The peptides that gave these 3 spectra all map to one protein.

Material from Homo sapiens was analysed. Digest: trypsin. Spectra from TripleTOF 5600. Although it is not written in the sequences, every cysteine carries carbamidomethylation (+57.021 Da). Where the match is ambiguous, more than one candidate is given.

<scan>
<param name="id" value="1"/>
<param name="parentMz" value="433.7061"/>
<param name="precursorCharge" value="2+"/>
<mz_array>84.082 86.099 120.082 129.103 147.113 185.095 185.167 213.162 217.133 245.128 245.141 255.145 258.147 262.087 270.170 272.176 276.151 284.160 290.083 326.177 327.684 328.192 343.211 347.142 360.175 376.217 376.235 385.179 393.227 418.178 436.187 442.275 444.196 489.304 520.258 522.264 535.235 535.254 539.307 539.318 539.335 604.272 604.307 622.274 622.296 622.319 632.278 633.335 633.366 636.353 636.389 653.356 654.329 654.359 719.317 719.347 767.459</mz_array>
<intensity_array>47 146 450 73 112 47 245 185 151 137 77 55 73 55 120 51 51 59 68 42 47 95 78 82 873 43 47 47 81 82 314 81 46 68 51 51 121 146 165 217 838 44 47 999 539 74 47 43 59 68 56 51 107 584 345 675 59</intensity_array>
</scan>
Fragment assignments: y6 2+ (360.175), y6 (719.347), y5 (622.296), immonium F (120.082), y3 (436.187), a2 (217.133), y4 (535.254), b2 (245.128), y1 (147.113), y3-H2O (418.178), y1-H2O (129.103), y2-H2O (258.147), int. PSV (284.160), y2 (276.151), immonium K-NH3 (84.082), y5-H2O (604.272)
Peptide matches: {"FPSVCEK": "confident, 99%"}

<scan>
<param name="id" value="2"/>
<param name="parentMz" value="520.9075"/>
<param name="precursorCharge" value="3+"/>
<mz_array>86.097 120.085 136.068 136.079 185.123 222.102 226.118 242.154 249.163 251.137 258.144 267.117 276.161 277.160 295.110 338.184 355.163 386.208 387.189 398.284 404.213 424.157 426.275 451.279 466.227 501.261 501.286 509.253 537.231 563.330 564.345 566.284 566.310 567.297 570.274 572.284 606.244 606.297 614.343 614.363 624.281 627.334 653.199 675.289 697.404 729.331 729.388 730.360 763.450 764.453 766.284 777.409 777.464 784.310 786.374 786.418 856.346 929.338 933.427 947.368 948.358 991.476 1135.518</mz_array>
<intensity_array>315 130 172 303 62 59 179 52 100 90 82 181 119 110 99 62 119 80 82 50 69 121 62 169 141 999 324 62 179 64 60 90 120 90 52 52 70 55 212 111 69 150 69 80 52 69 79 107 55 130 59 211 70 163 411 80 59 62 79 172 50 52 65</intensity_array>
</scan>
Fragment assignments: y4 (501.261), immonium L/I (86.097), immonium Y (136.079), y5 (614.343), y6 (777.409), a2 (267.117), int. PQ (226.118), b4 (537.231), b7 (947.368), b6 (784.310), b3 (424.157), int. PQE (355.163), y2 (276.161), b2 (295.110), y4 2+ (251.137), y3-NH3 (387.189), y2-H2O (258.144), y3-H2O (386.208), y3 (404.213), b5 (624.281), b7-H2O (929.338), b6-H2O (766.284)
Peptide matches: {"MYELSCYLPQEK": "confident, 99%"}

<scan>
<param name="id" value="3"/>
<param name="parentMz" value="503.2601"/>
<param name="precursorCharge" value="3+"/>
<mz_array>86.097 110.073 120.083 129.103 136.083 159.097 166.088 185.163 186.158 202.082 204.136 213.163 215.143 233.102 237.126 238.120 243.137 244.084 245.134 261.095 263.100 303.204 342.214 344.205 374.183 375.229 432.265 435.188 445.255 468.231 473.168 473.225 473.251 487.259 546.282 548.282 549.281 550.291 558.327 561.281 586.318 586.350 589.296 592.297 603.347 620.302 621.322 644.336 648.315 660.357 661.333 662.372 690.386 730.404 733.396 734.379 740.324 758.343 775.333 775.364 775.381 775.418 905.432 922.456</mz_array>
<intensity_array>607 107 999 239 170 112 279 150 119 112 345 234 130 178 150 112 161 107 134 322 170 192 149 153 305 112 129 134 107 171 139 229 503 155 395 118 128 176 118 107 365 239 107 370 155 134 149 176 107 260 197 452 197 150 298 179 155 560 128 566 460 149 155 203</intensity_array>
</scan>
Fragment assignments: immonium F (120.083), immonium L/I (86.097), y7 (775.364), y7-NH3 (758.343), b4 (473.251), y5 (546.282), b5 (586.318), y2 (204.136), b6 (733.396), y1-H2O (129.103), b2 (213.163), y3 (303.204), int. IMEL (487.259), b3 (344.205), a2 (185.163), int. DNDQ (473.168), y11 2+ (648.315)
Peptide matches: {"VIMELFDNDQVGK": "confident, 99%"}

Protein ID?
Myoferlin (MYOF, Q9NZM1).